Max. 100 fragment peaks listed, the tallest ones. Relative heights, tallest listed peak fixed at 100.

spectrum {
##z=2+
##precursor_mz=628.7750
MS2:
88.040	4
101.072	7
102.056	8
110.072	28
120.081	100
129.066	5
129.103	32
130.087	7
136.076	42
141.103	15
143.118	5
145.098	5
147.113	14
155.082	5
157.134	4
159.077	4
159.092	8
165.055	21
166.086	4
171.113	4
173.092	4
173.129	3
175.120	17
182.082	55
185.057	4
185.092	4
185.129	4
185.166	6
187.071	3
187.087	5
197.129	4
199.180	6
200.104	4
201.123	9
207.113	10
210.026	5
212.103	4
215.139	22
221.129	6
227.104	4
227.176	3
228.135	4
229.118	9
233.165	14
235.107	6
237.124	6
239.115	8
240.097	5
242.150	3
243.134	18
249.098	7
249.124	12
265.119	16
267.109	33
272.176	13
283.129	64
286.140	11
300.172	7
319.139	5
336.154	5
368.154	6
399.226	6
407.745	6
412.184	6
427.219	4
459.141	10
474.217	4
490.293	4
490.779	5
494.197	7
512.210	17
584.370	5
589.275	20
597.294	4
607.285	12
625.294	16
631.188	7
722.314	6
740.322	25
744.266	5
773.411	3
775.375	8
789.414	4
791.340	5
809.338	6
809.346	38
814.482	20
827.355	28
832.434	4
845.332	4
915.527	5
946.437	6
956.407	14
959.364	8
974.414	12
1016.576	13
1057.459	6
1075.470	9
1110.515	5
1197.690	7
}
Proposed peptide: HETGSIDSFTY
Probability correct: 99%
PTMs: none
Elemental formula: C55H77N13O21
Mass error: -0.2 ppm
Share of listed intensity explained: 56%
Bonds covered: 8 of 10
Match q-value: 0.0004
Protein's organism: Sordaria macrospora
What each peak is:
120.08  imm(F)
283.13  y2
182.08  y1
136.08  imm(Y)
809.35  b8-H2O
267.11  b2
827.36  b8
110.07  imm(H)
740.32  b7
512.21  b5
625.29  b6
265.12  y2-H2O
956.41  b9-H2O
974.41  b9
607.29  b6-H2O
249.12  int. FT
207.11  int. SF-CO
201.12  int. SI
1075.47  b10
229.12  int. ID
102.06  imm(E)
239.12  a2
494.20  b5-H2O
249.10  b2-H2O
722.31  b7-H2O
235.11  int. SF
412.18  y3-H2O
1057.46  b10-H2O
221.13  int. FT-CO
368.15  b3
336.15  int. SFT
159.08  int. TG
88.04  imm(D)
173.13  int. SI-CO

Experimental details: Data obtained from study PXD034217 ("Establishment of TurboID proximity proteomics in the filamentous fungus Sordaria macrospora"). Sample species: Sordaria macrospora. Sample details: material: mycelium; medium: Sordaria Westergaard's medium with 50 nM biotin and 40 mg/L arginine; time: 4 days growth; treatment: biotin boost 10 µM, 30 min; extract: biotin affinity purification (Strep-Tactin). Protein digestion was performed with trypsin. Note that the instrument was Q Exactive HF. Note that fragments of known charge are reported as if singly charged.